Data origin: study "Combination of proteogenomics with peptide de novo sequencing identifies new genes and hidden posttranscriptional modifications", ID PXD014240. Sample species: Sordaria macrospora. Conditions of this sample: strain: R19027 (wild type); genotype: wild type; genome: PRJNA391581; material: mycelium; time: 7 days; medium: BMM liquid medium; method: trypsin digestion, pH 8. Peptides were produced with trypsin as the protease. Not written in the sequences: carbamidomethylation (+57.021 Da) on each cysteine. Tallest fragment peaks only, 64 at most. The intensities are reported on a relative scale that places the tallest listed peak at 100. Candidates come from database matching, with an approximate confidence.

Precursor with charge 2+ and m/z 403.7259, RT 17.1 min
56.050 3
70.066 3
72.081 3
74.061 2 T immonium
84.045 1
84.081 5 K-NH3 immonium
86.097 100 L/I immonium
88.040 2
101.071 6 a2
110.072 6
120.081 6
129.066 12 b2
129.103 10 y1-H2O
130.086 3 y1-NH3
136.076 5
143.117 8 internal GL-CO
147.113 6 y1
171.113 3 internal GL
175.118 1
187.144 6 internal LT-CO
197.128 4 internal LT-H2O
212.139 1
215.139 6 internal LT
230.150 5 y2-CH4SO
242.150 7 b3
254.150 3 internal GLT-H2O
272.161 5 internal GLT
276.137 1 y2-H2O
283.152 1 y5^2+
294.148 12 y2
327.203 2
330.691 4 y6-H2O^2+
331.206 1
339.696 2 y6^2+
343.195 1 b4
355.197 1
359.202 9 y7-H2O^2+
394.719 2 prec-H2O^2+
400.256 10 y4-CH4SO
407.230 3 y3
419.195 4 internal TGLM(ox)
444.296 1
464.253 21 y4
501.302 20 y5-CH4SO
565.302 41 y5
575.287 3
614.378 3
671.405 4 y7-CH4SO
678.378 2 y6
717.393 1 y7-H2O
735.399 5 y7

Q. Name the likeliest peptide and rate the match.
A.
1) AGLTGLM(ox)K, probability 99%

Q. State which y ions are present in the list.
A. y1, y2, y3, y4, y5, y6 and y7.

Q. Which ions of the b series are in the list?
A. b2, b3 and b4.

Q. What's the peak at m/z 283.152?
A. m/z 283.152: y5^2+, the last 5 residues (TGLMK), charge 2+.